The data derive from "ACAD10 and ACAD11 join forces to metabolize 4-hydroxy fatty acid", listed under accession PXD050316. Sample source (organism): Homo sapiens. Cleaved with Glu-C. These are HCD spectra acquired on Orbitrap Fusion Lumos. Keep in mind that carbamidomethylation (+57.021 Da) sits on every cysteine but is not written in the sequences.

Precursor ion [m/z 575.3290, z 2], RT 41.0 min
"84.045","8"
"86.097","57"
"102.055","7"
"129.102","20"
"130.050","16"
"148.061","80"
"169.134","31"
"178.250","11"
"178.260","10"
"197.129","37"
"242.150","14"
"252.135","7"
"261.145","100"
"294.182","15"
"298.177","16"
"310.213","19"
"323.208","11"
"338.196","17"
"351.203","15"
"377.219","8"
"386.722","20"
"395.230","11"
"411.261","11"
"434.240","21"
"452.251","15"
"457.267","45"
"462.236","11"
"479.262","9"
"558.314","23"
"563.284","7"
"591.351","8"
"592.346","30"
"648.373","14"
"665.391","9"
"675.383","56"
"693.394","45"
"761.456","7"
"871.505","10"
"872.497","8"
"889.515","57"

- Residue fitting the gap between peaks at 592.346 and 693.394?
  A gap of 101.048 fits threonine (T), residue mass 101.048.

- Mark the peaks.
  m/z 84.045: Imm-E-H2O
m/z 86.097: Imm-L/I
m/z 102.055: Imm-E
m/z 130.050: y1-H2O+
m/z 148.061: y1+
m/z 169.134: internal PV-CO
m/z 197.129: internal PV
m/z 242.150: b2+
m/z 252.135: internal GPP
m/z 261.145: y2+
m/z 294.182: internal PPV
m/z 298.177: internal PVT
m/z 310.213: internal PVL
m/z 351.203: internal GPPV
m/z 395.230: internal PPVT
m/z 411.261: internal TPVL
m/z 457.267: y4+
m/z 558.314: y5+
m/z 591.351: internal PPVTPV
m/z 592.346: b6+
m/z 675.383: b7-H2O+
m/z 693.394: b7+
m/z 871.505: b9-H2O+
m/z 872.497: b9-NH3+
m/z 889.515: b9+

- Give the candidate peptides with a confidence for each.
  LQGPPVTPVLE
Estimated confidence: high, 99%